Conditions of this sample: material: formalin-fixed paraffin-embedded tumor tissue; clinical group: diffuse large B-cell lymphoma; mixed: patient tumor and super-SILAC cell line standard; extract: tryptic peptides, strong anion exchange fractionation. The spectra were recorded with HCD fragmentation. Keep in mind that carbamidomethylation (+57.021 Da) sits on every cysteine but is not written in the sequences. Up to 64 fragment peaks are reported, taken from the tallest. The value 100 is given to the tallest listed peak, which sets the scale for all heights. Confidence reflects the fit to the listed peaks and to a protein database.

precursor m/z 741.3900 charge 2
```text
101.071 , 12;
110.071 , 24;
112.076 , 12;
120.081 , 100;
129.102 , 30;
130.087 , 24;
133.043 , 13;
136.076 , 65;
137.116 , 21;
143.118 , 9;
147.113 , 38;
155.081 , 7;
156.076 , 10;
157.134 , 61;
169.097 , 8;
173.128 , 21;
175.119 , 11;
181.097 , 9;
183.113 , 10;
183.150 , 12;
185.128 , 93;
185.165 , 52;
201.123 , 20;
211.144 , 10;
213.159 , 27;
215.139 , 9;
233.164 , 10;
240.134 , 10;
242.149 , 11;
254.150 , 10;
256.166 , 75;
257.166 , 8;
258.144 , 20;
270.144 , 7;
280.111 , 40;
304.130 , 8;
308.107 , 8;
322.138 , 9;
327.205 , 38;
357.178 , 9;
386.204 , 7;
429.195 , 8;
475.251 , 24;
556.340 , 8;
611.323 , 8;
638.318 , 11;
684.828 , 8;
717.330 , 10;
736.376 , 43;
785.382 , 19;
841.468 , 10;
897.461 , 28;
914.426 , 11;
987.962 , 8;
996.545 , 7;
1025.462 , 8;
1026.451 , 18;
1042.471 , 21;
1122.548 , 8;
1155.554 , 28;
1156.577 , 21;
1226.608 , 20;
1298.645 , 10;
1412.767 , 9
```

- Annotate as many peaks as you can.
  y1 +K = 147.113; y4 +AEQ = 475.251; y5 +Y = 638.318; y6 +F = 785.382; y7 +E = 914.426; y8 +Q = 1042.471; y9 +L = 1155.554; y10 +A = 1226.608; b2 +AL = 185.128; b3 +A = 256.166; b4 +A = 327.205; y1-H2O = 129.102; y1-NH3 = 130.087; y2-NH3 = 258.144; y3-H2O = 386.204; y8-NH3 = 1025.462; a2 = 157.134; internal LQ = 242.149; imm Q = 101.071; imm F = 120.081; imm Y = 136.076

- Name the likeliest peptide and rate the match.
  ALAALQEFYAEQK
Estimated confidence: 0.99

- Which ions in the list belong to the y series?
  y1, y4, y5, y6, y7, y8, y9 and y10.

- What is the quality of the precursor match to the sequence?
  That is an error of +6.2 ppm, since the calculated m/z is 741.3854.

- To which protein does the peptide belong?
  EEF1A lysine methyltransferase 1 (EEF1AKMT1, Q8WVE0), residues 16 to 28.

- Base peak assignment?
  It is imm F at m/z 120.081: the immonium ion of phenylalanine.